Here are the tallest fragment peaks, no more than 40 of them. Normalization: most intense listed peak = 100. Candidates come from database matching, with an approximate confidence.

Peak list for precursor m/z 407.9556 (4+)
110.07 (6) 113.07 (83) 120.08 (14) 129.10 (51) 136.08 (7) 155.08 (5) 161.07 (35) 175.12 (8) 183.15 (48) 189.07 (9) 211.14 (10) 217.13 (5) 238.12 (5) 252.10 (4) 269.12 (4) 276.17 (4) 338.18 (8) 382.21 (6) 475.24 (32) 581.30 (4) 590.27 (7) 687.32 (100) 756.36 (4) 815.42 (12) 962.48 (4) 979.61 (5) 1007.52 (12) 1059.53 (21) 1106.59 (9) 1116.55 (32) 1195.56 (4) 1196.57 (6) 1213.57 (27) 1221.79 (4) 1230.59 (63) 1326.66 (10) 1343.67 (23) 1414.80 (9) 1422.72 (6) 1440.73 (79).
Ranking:
1) GMPINGPFKPDHYR, probability 99%
Elemental formula: C74H109N21O19S | Theoretical neutral mass: 1627.7929 Da | Share of listed intensity explained: 75% | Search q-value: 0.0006 | Observed mass: 1627.793 Da
Peak assignments: 110.07 [immonium H] | 120.08 [immonium F] | 136.08 [immonium Y] | 155.08 [int. GP] | 161.07 [a2] | 175.12 [y1] | 183.15 [int. PI-CO] | 189.07 [b2] | 211.14 [int. PI] | 238.12 [y3++] | 269.12 [int. NGP] | 276.17 [int. FK] | 338.18 [y2] | 382.21 [int. PING] | 475.24 [y3] | 590.27 [y4] | 687.32 [y5] | 815.42 [y6] | 962.48 [y7] | 1059.53 [y8] | 1116.55 [y9] | 1213.57 [y10-NH3] | 1230.59 [y10] | 1326.66 [y11-NH3] | 1343.67 [y11] | 1422.72 [y12-H2O] | 1440.73 [y12]

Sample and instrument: Taxon: Mus musculus. The sample: extract: 80% acetonitrile supernatant, HLB solid phase extraction, reduced and alkylated peptides. The analysis was done without digesting the sample with a protease. The data come from Q Exactive.